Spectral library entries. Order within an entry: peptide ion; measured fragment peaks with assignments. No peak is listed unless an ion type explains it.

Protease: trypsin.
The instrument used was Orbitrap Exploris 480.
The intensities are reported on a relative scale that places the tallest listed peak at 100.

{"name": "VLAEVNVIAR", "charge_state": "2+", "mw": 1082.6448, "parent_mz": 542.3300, "mz_array": [157.133, 173.092, 175.119, 185.129, 185.165, 201.087, 213.160, 214.119, 246.157, 284.197, 300.156, 313.187, 314.171, 359.240, 385.245, 413.239, 414.198, 458.308, 555.323, 572.351, 671.419, 782.454, 800.461, 853.490, 854.476, 871.499, 984.583], "intensity_array": [2, 1, 5, 3, 28, 3, 16, 1, 2, 3, 2, 1, 2, 4, 1, 2, 1, 4, 2, 16, 22, 1, 26, 1, 2, 100, 12], "label": ["int. LA-CO", "int. AE-CO", "y1", "int. LA", "a2", "int. AE", "b2", "int. VN", "y2", "b3", "int. AEV", "int. VNV", "int. LAE", "y3", "a4", "b4", "int. AEVN", "y4", "y5-NH3", "y5", "y6", "y7-H2O", "y7", "y8-H2O", "y8-NH3", "y8", "y9"]}
Match probability: 99%

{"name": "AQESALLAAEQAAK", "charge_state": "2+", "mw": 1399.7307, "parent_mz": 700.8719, "mz_array": [129.102, 147.113, 183.076, 200.103, 329.145, 417.247, 617.325, 688.362, 801.446, 914.530, 985.567, 1072.600, 1201.642], "intensity_array": [24, 25, 35, 68, 23, 19, 44, 100, 92, 78, 44, 89, 57], "label": ["y1-H2O", "y1", "b2-NH3", "b2", "b3", "y4", "y6", "y7", "y8", "y9", "y10", "y11", "y12"]}
Match probability: 99%